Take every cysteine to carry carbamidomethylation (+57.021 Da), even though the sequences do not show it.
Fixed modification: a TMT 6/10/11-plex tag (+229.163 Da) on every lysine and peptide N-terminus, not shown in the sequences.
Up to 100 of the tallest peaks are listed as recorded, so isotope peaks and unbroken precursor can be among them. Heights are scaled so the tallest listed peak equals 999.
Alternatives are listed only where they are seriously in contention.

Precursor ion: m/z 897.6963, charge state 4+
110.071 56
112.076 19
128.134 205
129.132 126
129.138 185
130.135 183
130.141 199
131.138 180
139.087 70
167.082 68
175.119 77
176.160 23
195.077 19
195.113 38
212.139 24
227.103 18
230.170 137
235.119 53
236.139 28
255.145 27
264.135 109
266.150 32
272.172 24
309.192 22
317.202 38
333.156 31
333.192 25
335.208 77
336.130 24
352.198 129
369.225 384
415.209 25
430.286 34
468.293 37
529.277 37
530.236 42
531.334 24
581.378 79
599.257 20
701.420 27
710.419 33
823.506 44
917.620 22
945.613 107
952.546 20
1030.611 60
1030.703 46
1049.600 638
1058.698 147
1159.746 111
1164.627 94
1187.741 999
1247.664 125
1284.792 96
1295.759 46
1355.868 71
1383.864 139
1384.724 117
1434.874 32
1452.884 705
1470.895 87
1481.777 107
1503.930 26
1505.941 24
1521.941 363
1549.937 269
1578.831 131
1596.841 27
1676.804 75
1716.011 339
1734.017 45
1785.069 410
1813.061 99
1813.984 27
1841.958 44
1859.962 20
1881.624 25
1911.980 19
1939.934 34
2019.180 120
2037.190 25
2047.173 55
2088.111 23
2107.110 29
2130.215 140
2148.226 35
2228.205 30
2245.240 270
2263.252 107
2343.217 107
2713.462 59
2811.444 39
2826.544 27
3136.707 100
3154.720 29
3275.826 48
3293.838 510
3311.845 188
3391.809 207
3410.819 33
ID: SLTGKLEPVS[Phospho]PPS[Phospho]PPHT[Phospho]DPELELVPPR 0.95
Modified residues: phosphorylation on S10, phosphorylation on S13 and phosphorylation on T17
Theoretical neutral mass: 3586.7532 Da
Share of listed intensity explained: 58%
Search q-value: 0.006
Protein: Nuclear receptor corepressor 2 (NCOR2, Q9Y618)
Residues: 140-166
Organism: Homo sapiens
Measured neutral mass: 3586.756 Da
Residues the ladder does not order: G4-K5, S10-S13, P14-T17
Annotated peaks:
ion	m/z
y1	175.12
y2	272.17
y3	369.23
y4	468.29
y5	581.38
y6	710.42
y7	823.51
y8	952.55
y9	1049.60
y10	1164.63
y14	1676.80
b1	317.20
b2	430.29
b3	531.33
b5	945.61
b6	1058.70
b7	1187.74
b8	1284.79
b9	1383.86
b13	1911.98
y2-NH3	255.15
y3-NH3	352.20
y11-H3PO4	1247.66
y12-H3PO4	1384.72
y13-H3PO4	1481.78
y14-H3PO4	1578.83
y17-H3PO4	1939.93
b10-H3PO4	1452.88
b11-H3PO4	1549.94
b13-H3PO4	1813.98
a5	917.62
a6	1030.70
a7	1159.75
a9	1355.87
int PP	195.11
int EP	227.10
int PH	235.12
immonium H	110.07
cleaved tag	230.17
reporter ion	128.13
reporter ion	129.13
reporter ion	129.14
reporter ion	130.14
reporter ion	130.14
reporter ion	131.14

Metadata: The material is from Homo sapiens. Sorted SFTPCtdTomato+ iAEC2s on day 113; guanidinium lysis, trypsin digestion, TMT-11plex labelling, high-pH reverse-phase fractionation into 12 fractions, Fe-NTA phosphopeptide enrichment; nanoLC-MS/MS on Q Exactive HF-X with HCD. Experimental condition: strain: SPC2 induced pluripotent stem cell line; material: iPSC-derived alveolar epithelial type 2 cells; time: day 113 of differentiation; medium: CK+DCI medium, 3D Matrigel alveolospheres. Protease for the digest: trypsin. The instrument in this experiment was Q Exactive HF-X. These are deconvoluted peaks, so an ion of higher charge, the precursor included, can appear at its 1+ m/z.